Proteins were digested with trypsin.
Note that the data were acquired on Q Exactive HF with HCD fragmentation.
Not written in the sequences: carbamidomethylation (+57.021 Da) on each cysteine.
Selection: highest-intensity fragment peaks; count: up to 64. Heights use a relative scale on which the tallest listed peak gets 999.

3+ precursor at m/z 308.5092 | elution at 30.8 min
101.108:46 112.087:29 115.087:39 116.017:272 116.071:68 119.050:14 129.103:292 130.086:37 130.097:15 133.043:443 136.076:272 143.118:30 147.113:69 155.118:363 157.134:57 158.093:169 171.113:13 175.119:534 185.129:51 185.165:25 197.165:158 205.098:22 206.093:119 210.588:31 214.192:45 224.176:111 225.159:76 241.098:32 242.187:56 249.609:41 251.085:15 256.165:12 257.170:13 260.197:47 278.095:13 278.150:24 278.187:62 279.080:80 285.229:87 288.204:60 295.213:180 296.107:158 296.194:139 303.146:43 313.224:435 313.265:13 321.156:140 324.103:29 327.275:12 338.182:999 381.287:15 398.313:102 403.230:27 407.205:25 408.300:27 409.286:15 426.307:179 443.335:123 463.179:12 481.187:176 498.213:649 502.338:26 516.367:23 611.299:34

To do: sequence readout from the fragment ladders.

A neutral mass of 922.506 Da follows from the precursor at m/z 308.5092 with charge 3+.

Here is the y series, read from the C-terminus and starting from water plus a proton (19.018):
y1 175.119: +156.101 = R
y2 338.182: +163.063 = Y
y3 498.213: +160.031 = C(+57.02)
y4 611.299: +113.086 = L/I
Last y -> MH+ (whole peptide): 312.21 = tentatively R + R

In the b series, reading runs from the N-terminus and begins at a proton (1.007):
b2 242.187: +241.180 = a mass that would fit K + L/I
b3 313.224: +71.037 = A
b4 426.307: +113.083 = L/I
Remaining mass between the last b ion and MH+ - H2O: 479.20 = an open gap

From these steps alone: [241.180 Da]ALCYR. L stands for leucine or isoleucine, which have the same mass.

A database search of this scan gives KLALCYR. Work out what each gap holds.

241.180 = KL (calculated 241.179)
The whole peptide comes to 922.506 Da, against 922.506 measured.

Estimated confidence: 0.99
Peak annotations: {"y2+": 338.182, "y3+": 498.213, "y1+": 175.119, "Imm-C(cam)": 133.043, "b3+": 313.224, "Imm-Y": 136.076, "b3-H2O+": 295.213, "b4+": 426.307, "y3-NH3+": 481.187, "y1-NH3+": 158.093, "internal-CY-CO": 296.107, "y2-NH3+": 321.156, "b3-NH3+": 296.194, "b2-H2O+": 224.176, "a4+": 398.313, "a3+": 285.229, "b2-NH3+": 225.159, "internal-LA-CO": 157.134, "b2+": 242.187, "internal-LA": 185.129, "a1+": 101.108, "a2+": 214.192, "y3++": 249.609, "y4+": 611.299, "y3-NH3++": 241.098, "Imm-R-NH3": 112.087, "internal-CY": 324.103, "b4-H2O+": 408.300}